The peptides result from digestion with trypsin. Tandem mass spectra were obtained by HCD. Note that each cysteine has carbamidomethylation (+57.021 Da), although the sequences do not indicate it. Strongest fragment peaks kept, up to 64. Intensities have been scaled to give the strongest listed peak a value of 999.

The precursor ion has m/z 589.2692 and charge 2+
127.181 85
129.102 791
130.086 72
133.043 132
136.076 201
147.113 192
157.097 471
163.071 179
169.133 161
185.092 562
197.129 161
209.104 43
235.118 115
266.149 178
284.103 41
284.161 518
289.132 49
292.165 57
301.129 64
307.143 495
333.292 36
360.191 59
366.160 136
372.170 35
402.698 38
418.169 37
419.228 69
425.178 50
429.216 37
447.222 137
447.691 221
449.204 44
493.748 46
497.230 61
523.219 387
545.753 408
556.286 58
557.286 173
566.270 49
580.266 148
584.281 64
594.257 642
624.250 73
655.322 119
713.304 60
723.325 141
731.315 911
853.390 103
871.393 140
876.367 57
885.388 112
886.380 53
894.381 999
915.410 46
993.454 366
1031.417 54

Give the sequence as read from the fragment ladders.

Precursor m/z 589.2692 at 2+ works out to 1176.524 Da neutral mass.

The y ladder begins at 19.018 (water plus a proton) and is read from the C-terminus:
y1 147.113: +128.095 = K
y2 307.143: +160.030 = C(+57.02)
y4 523.219: +216.076 = maybe D + T, or E + S; order not shown
y5 594.257: +71.038 = A
y6 731.315: +137.058 = H
y7 894.381: +163.066 = Y
y8 993.454: +99.073 = V
Last y ion to whole peptide (MH+): 184.08 = maybe P + S; order not shown

b fragments, read from the N-terminus, starting with one proton (1.007):
b2 185.092: +184.085 = maybe P + S; order not shown
b3 284.161: +99.069 = V
b4 447.222: +163.061 = Y
b5 584.281: +137.059 = H
b6 655.322: +71.041 = A
b8 871.393: +216.071 = maybe D + T, or E + S; order not shown
b9 1031.417: +160.024 = C(+57.02)
Between the last b ion and the whole peptide (MH+ - H2O): 128.10 = K

Sequence with mass gaps: (184.085 Da)VYHA(216.071 Da)CK.

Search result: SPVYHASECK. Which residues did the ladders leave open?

The gap of 184.085 is SP, calculated 184.085.
The gap of 216.071 is SE, calculated 216.075.
The whole peptide comes to 1176.523 Da, against 1176.524 measured.

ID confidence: high
Peak labels:
129.102 → y1-H2O
130.086 → y1-NH3
133.043 → Imm-C(cam)
136.076 → Imm-Y
147.113 → y1
157.097 → a2
169.133 → PV-CO internal
185.092 → b2
197.129 → PV internal
209.104 → HA internal
266.149 → b3-H2O
284.161 → b3
289.132 → y2-H2O
301.129 → YH internal
307.143 → y2
360.191 → PVY internal
366.160 → y6++
372.170 → YHA internal
418.169 → y3-H2O
419.228 → a4
425.178 → HASE internal
429.216 → b4-H2O
447.222 → b4
447.691 → y7++
497.230 → y8++
523.219 → y4
545.753 → y9++
556.286 → a5
566.270 → b5-H2O
580.266 → p-H2O++
584.281 → b5
594.257 → y5
655.322 → b6
713.304 → y6-H2O
731.315 → y6
853.390 → b8-H2O
871.393 → b8
876.367 → y7-H2O
894.381 → y7
993.454 → y8
1031.417 → b9